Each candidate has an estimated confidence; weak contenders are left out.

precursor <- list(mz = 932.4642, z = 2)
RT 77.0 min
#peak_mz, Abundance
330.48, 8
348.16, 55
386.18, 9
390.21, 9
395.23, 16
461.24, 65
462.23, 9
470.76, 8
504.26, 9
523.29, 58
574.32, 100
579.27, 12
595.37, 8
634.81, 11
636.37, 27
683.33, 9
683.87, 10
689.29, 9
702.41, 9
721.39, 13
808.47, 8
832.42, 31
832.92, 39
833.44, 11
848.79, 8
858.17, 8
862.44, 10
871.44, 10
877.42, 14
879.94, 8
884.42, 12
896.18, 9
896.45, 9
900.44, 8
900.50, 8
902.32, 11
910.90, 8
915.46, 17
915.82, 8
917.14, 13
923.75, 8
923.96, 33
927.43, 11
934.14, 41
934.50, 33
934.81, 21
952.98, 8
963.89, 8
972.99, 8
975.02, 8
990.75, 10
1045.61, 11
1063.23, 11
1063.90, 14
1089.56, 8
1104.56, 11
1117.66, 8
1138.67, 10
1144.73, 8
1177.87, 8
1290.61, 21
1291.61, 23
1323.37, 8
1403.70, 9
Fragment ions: 395.23 = y3; 523.29 = y5; 636.37 = y6; 1290.61 = y11; 1403.70 = y12; 832.42 = y14 2+; 348.16 = b3; 461.24 = b4; 574.32 = b5; 721.39 = b6; 884.42 = b7; 923.96 = prec-NH3 2+; 832.92 = y14 2+ iso1; 1291.61 = y11 iso1
Proposed peptide: AEFLIFM[Dioxidation]NTELGAFTK
Conf.: fairly high
Could also be: n/a
Mods: dioxidation on M7 | Elemental formula: C86H130N18O26S | Calculated mass: 1862.9124 Da | Error: +0.8 ppm | Protein match: Protein S100 (S100A11, A0ABI0NLF3) | Protein positions: 76-91 | Observed mass: 1862.914 Da

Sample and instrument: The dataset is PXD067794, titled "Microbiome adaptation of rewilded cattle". Sample from Bos taurus. Sample conditions: material: feces; setting: rewilded free-ranging herd, forest and coastal foraging; extract: microbial cell protein, in-gel tryptic digest. Cleaved with trypsin. Tandem mass spectra were obtained on timsTOF Pro.